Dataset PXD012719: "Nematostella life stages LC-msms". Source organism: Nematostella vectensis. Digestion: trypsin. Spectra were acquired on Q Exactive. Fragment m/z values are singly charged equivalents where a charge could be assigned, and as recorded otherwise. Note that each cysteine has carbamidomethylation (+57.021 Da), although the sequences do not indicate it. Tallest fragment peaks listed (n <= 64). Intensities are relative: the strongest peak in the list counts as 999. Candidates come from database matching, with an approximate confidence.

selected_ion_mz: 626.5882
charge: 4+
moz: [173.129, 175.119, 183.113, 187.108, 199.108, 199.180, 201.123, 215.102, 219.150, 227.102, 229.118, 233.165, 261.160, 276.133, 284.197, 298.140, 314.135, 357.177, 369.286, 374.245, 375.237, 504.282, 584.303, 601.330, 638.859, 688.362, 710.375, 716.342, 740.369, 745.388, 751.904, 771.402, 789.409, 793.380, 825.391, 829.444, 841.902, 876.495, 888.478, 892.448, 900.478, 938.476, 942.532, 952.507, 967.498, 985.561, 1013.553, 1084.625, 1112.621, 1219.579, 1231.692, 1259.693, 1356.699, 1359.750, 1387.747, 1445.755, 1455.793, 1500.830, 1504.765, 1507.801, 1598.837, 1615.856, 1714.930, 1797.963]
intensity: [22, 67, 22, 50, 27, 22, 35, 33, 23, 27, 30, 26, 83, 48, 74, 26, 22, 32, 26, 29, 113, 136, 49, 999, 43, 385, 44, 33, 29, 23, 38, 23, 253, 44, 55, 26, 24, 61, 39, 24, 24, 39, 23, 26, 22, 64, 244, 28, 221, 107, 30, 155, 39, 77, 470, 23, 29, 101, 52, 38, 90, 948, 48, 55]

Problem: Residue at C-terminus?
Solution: Arginine (R)

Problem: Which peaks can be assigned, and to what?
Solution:
mz,ion
175.119,y1+ +R
375.237,y3+ +SI
504.282,y4+ +E
601.330,y5+ +P
688.362,y6+ +S
789.409,y7+ +T
888.478,y8+ +V
284.197,b3+ +LGL
876.495,b8+
1013.553,b9+ +H
1112.621,b10+ +V
1259.693,b11+ +F
1387.747,b12+ +Q
1500.830,b13+ +L
1615.856,b14+ +D
1714.930,b15+ +V
710.375,b19+++
584.303,y5-NH3+
771.402,y7-H2O+
1598.837,b14-NH3+
1797.963,b16-H2O+
985.561,a9+
1084.625,a10+
1231.692,a11+
1359.750,a12+
173.129,int(VT-CO)
183.113,int(VT-H2O)
187.108,int(DV-CO)
199.108,int(PE-CO)
201.123,int(VT)
215.102,int(DV)
227.102,int(PE)
229.118,int(LD)
276.133,int(FQ)
314.135,int(SPE)
357.177,int(QLD)

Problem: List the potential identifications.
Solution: LGLIHDNLHVFQLDVTSPESIR
Match confidence: near certain, 99%

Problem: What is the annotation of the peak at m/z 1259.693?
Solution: The ion observed at m/z 1259.693 is b11+. It represents the first 11 residues (LGLIHDNLHVF), charge 1+.